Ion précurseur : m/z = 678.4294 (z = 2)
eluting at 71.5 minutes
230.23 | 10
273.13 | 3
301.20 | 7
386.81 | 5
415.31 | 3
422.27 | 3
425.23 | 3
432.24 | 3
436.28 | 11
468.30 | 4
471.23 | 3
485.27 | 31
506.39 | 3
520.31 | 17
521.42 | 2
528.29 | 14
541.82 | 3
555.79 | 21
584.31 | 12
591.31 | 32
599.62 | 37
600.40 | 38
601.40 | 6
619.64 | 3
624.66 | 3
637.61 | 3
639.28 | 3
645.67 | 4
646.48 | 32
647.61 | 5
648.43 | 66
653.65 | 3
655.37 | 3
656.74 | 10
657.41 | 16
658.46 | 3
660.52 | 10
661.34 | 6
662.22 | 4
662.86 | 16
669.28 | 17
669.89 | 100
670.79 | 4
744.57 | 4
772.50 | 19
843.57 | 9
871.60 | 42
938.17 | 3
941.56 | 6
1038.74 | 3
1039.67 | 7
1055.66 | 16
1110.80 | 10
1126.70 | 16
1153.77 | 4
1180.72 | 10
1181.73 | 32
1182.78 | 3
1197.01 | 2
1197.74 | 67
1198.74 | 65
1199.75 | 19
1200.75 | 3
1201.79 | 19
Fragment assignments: 485.27 = y5 | 584.31 = y6 +V | 941.56 = y7 +K[TMT6plex] | 471.23 = y7^2 | 1055.66 = y8 +N | 528.29 = y8^2 | 301.20 = b1 +[TMT6plex]-A | 415.31 = b2 +N | 772.50 = b3 +K[TMT6plex] | 871.60 = b4 +V | 436.28 = b4^2 | 1039.67 = b6 +PA | 520.31 = b6^2 | 1110.80 = b7 +A | 555.79 = b7^2 | 1181.73 = b8 +A | 591.31 = b8^2 | 468.30 = y5-NH3 | 273.13 = a1 | 744.57 = a3 | 843.57 = a4 | 1153.77 = a8 | 669.89 = precursor-H2O^2 | 1182.78 = b8+i
Top candidate: [TMT6plex]-ANK[TMT6plex]VPAAAR - almost certain
Mods: a TMT 6/10/11-plex tag on the N-terminus and a TMT 6/10/11-plex tag on K3
Molecular formula: C54[13C]8H108N16[15N]2O15
Monoisotopic mass: 1354.8451 Da
Intensity explained: 43%
Bonds covered: 7 of 8
Source protein: Large ribosomal subunit protein uL10 (Rplp0, P19945)
Order not shown by the fragments: P5-A6

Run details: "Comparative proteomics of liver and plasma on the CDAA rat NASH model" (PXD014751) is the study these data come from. The sample is from Rattus norvegicus. Sample details: strain: Han Wistar (RjHan:WI); time: 12 weeks on diet; diet: CDAA and CSAA animals mixed in one TMT plex. The enzyme used for digestion was trypsin. How were the spectra acquired? On Orbitrap Fusion Lumos, using CID. Expect fragment mass errors of up to 0.5 m/z.